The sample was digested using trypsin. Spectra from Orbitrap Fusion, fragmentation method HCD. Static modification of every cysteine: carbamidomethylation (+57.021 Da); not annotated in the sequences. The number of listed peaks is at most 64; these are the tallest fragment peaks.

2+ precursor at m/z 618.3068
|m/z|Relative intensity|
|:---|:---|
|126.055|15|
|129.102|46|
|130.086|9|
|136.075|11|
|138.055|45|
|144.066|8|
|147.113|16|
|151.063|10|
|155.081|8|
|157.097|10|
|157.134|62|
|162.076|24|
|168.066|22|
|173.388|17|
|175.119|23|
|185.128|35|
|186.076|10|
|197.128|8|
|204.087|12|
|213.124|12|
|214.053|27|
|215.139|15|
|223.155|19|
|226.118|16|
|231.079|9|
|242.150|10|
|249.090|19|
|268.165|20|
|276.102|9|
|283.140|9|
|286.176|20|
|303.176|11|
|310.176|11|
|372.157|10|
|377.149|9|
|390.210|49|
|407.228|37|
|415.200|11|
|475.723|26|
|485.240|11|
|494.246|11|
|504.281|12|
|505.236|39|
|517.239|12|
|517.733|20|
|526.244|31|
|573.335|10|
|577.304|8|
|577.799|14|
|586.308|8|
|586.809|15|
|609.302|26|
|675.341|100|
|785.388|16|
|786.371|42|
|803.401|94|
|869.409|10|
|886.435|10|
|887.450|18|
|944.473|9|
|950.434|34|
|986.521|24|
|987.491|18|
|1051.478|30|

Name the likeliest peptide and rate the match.
ALTM(+15.99)QGLDSQR
Est. probability: 99%

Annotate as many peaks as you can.
* 157.134 = a2
* 175.119 = y1
* 185.128 = b2
* 197.128 = int. LT-H2O
* 215.139 = int. LT
* 231.079 = int. TM(+15.99)-H2O
* 249.090 = int. TM(+15.99)
* 268.165 = b3-H2O
* 276.102 = int. M(+15.99)Q
* 286.176 = b3
* 303.176 = y2
* 377.149 = int. TM(+15.99)Q
* 390.210 = y3
* 415.200 = b4-H2O
* 475.723 = y8^2+
* 494.246 = y9-CH4SO^2+
* 505.236 = y4
* 517.239 = y9-H2O^2+
* 517.733 = y9-NH3^2+
* 526.244 = y9^2+
* 586.308 = p-CH4SO^2+
* 609.302 = p-H2O^2+
* 675.341 = y6
* 785.388 = y7-H2O
* 786.371 = y7-NH3
* 803.401 = y7
* 886.435 = y8-CH4SO
* 950.434 = y8
* 987.491 = y9-CH4SO
* 1051.478 = y9